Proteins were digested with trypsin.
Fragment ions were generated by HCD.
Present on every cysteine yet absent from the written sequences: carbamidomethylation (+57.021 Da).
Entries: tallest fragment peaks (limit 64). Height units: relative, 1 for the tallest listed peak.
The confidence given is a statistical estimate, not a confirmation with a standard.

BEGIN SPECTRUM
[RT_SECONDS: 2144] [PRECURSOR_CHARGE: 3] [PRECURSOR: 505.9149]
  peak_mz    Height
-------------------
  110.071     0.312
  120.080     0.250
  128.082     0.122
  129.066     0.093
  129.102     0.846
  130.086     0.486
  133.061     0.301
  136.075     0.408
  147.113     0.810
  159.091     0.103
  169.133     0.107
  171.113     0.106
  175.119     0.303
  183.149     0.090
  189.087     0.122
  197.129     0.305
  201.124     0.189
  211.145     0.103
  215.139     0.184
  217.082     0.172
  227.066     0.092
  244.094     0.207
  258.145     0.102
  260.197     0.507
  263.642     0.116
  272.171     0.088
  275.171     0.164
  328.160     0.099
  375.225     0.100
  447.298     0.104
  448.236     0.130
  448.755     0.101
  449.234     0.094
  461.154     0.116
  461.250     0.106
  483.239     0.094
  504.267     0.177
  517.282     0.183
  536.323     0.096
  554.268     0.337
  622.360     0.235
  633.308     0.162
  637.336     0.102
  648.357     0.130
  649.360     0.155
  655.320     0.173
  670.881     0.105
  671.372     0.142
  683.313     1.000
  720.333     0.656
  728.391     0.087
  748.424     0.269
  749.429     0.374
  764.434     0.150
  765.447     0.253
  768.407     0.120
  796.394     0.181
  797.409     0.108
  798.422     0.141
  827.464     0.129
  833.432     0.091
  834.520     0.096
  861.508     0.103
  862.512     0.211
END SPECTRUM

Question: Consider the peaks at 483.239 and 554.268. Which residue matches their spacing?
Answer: A difference of 71.029 is observed; it matches alanine (A), residue mass 71.037.

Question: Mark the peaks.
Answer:
683.313  b5
129.102  y1-18
147.113  y1
720.333  y6
260.197  y2
130.086  y1-17
136.075  Imm-Y
554.268  b4
796.394  b6
504.267  y4
655.320  a5
633.308  y5
768.407  a6
461.154  int SEED
375.225  y3
483.239  b3
833.432  y7

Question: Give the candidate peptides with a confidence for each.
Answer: YRYAELSEEDLK
Probability correct: 99%

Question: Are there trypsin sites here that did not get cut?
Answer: 1, C-terminal to R2.

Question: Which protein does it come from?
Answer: NAD kinase 2, mitochondrial (NADK2, Q4G0N4, Homo sapiens), residues 87 to 98; the same sequence is also encoded elsewhere (other genes: 1).